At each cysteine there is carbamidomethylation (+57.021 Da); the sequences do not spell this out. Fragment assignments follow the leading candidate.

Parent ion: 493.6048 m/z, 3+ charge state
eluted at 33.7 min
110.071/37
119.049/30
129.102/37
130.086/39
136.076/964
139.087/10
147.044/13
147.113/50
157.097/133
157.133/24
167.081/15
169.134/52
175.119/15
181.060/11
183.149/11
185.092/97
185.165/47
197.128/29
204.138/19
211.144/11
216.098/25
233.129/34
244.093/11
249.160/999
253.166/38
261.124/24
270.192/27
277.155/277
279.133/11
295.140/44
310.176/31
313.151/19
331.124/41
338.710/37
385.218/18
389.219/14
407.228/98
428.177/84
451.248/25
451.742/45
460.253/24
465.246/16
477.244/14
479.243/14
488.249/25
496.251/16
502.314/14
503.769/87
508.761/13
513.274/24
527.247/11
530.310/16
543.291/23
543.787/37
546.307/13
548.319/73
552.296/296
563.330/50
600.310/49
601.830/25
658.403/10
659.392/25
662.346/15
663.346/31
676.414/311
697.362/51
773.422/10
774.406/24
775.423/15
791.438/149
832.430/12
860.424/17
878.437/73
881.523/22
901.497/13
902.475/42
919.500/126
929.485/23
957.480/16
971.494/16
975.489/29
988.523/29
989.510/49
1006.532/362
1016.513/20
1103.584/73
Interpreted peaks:
* 147.113 = y1
* 310.176 = y2
* 407.228 = y3
* 563.330 = y4
* 676.414 = y5
* 338.710 = y5(2+)
* 791.438 = y6
* 919.500 = y7
* 460.253 = y7(2+)
* 1006.532 = y8
* 503.769 = y8(2+)
* 1103.584 = y9
* 552.296 = y9(2+)
* 601.830 = y10(2+)
* 277.155 = b2
* 129.102 = y1-H2O
* 130.086 = y1-NH3
* 389.219 = y3-H2O
* 546.307 = y4-NH3
* 659.392 = y5-NH3
* 901.497 = y7-H2O
* 902.475 = y7-NH3
* 451.248 = y7-H2O(2+)
* 451.742 = y7-NH3(2+)
* 988.523 = y8-H2O
* 989.510 = y8-NH3
* 543.291 = y9-H2O(2+)
* 543.787 = y9-NH3(2+)
* 249.160 = a2
* 157.097 = int(PS-CO)
* 167.081 = int(PS-H2O)
* 169.134 = int(VP-CO)
* 185.092 = int(PS)
* 197.128 = int(VP)
* 216.098 = int(SQ)
* 233.129 = int(PY-CO)
* 244.093 = int(QD)
* 261.124 = int(PY)
* 270.192 = int(LR)
* 295.140 = int(PSQ-H2O)
* 313.151 = int(PSQ)
* 331.124 = int(SQD)
* 385.218 = int(DLR)
* 428.177 = int(PSQD)
* 513.274 = int(QDLR)
* 530.310 = int(LRPY)
* 697.362 = int(PSQDLR)
* 136.076 = Y immonium
Assignment: YIVPSQDLRPYK
P(correct): 99%
Runners-up: none close
Modifications: none | Formula: C69H107N17O19 | Theoretical neutral mass: 1477.7929 Da | Precursor mass error: -0.2 ppm | Matched intensity: 86% | Precursor neutral mass: 1477.793 Da | Order taken from the database: Y1-I2

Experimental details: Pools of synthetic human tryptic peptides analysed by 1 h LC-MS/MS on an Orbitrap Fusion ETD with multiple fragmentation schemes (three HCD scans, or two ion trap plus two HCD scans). Experimental condition: run type: standard. Fragment ions were generated by HCD. Sample: chemically synthesised peptides.